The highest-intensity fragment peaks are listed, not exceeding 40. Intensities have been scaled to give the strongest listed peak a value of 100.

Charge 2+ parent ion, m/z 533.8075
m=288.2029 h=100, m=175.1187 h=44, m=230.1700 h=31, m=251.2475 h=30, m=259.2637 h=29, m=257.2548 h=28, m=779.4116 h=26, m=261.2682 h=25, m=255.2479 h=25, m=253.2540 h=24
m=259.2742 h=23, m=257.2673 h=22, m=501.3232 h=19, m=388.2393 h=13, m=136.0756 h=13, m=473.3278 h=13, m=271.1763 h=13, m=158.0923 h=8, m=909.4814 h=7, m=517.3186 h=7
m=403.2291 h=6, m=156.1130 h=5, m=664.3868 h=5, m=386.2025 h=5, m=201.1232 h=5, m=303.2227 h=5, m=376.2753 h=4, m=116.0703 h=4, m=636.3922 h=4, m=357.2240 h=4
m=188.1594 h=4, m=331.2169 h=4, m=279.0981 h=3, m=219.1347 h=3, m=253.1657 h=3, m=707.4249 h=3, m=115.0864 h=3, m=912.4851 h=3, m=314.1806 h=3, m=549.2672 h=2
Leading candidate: (tmt)-TGLYN(deam)LR
Estimated confidence: high
Modifications: a TMT 6/10/11-plex tag on the N-terminus and deamidation on N5 | Chemical formula: C45[13C]4H80N11[15N]O14 | Theoretical neutral mass: 1065.6021 Da | Mass error: -1.6 ppm | Explained intensity: 55% | Backbone bonds with an ion: 6 of 6 | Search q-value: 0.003 | Order not fixed by the main ion series: none
Interpreted peaks:
ion	m/z
imm. Y	136.0756
y1-NH3	158.0923
y1	175.1187
tag ion	230.1700
y2-NH3	271.1763
int. YN(deam)	279.0981
y2	288.2029
a1	303.2227
b1	331.2169
y3-NH3	386.2025
b2	388.2393
y3	403.2291
a3	473.3278
b3	501.3232
y4-NH3	549.2672
a4	636.3922
b4	664.3868
b5	779.4116

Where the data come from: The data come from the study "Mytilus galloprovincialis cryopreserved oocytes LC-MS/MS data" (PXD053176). Sample source (organism): Mytilus galloprovincialis. The sample: material: oocytes; multiplexed conditions: seawater control, DMSO 1.5 M, ethylene glycol 1.5 M, each cryoprotectant with flash freezing or monitored slow freezing; fraction: 3. Peptides were generated by digestion with trypsin. The data come from LTQ Orbitrap Elite.